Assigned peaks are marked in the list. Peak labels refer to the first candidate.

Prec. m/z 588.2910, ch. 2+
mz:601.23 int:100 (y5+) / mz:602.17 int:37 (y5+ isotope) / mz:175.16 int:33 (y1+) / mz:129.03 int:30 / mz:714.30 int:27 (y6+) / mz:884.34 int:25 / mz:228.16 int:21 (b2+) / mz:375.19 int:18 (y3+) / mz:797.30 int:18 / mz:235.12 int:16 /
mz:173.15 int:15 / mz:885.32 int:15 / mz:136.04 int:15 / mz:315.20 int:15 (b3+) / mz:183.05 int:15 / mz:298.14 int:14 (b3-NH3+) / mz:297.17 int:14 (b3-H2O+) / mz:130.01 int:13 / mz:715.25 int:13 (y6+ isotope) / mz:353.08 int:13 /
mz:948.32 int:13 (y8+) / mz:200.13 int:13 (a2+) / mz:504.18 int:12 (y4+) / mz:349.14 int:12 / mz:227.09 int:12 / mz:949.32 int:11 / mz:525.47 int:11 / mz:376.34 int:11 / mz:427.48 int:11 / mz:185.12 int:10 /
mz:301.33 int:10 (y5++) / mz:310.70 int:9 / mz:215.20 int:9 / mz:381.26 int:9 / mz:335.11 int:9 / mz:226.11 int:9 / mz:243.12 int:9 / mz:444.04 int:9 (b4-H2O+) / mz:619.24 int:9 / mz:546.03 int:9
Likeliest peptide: LNSM[+15.9949]LPEAER (0.99)
Mods: oxidation on M4; Formula: C48H82N14O18S; Monoisotopic mass: 1174.5652 Da; Precursor mass error: +1.9 ppm; Explained intensity: 52%; From protein: BLOC-1-related complex subunit 5 (Borcs5, Q9D920); Position in protein: 173-182; Residues the ladder does not order: L1-N2, A8-E9

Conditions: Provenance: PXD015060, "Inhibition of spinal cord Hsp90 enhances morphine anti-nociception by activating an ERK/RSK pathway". Species sampled: Mus musculus. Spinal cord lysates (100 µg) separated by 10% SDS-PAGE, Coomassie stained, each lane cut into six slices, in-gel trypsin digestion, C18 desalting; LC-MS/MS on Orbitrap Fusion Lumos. Sample details: material: spinal cord lysate; extract: SDS-PAGE gel slice, in-gel trypsin digest. Acquired on Orbitrap Fusion Lumos. MS2 resolution: low (0.5 m/z tolerance).